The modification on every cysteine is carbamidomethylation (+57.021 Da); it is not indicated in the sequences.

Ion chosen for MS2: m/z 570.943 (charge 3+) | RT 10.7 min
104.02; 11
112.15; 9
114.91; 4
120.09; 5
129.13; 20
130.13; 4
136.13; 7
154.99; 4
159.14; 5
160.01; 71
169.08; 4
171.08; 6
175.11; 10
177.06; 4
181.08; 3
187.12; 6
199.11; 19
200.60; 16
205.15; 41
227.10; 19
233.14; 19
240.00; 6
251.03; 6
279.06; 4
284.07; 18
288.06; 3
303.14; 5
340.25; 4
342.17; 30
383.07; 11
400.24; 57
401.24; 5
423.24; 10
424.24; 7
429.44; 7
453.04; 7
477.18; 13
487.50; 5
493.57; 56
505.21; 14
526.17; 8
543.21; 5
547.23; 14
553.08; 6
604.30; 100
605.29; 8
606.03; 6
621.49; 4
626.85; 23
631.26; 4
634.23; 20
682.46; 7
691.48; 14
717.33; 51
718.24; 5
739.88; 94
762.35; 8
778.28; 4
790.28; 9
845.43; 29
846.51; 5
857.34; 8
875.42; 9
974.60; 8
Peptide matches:
- MTPEDYEKLGFPGAR (confidence 0.99)
PTMs: none; Elemental formula: C76H115N19O24S; Calculated monoisotopic mass: 1709.8083 Da; Intensity explained: 60%; Measured neutral mass: 1709.807 Da; Order taken from the database: D5-Y6, G13-A14
Fragment annotation:
175.11	y1
303.14	y3
400.24	y4
200.60	y4++
547.23	y5
604.30	y6
717.33	y7
845.43	y8
423.24	y8++
974.60	y9
626.85	y11++
691.48	y12++
739.88	y13++
493.57	y13+++
790.28	y14++
233.14	b2
205.15	a2
104.02	M immonium
120.09	F immonium
136.13	Y immonium
401.24	y4 iso1
605.29	y6 iso1
718.24	y7 iso1
846.51	y8 iso1

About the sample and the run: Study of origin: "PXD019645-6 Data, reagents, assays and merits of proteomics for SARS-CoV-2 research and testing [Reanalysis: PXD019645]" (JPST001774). enzyme=trypsin. The mass spectrometer was Orbitrap Fusion Lumos. The fragment scans are low resolution (about ±0.5 m/z).